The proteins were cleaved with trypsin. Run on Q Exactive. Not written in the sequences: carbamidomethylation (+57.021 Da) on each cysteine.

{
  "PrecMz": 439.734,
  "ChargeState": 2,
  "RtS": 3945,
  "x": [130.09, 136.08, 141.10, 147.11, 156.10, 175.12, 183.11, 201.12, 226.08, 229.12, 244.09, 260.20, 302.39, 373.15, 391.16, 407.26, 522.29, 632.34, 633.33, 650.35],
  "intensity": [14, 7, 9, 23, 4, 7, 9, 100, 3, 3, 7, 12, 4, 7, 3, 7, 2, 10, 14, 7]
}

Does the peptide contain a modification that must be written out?
No reportable modification.

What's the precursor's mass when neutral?
The calculation (m/z − 1.00728) × 2 returns 877.453 Da.

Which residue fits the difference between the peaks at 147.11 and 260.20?
A gap of 113.09 fits leucine or isoleucine (L/I), residue mass 113.08.

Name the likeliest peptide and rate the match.
DLQDFLK
Match probability: 95%

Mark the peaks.
147.11 y1 +K | 260.20 y2 +L | 407.26 y3 +F | 522.29 y4 +D | 650.35 y5 +Q | 229.12 b2 +DL | 130.09 y1-NH3 | 632.34 y5-H2O | 633.33 y5-NH3 | 201.12 a2 | 244.09 int. QD | 391.16 int. QDF

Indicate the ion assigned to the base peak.
Ion a2 is the peak at m/z 201.12: the first 2 residues (DL), charge 1+, minus CO.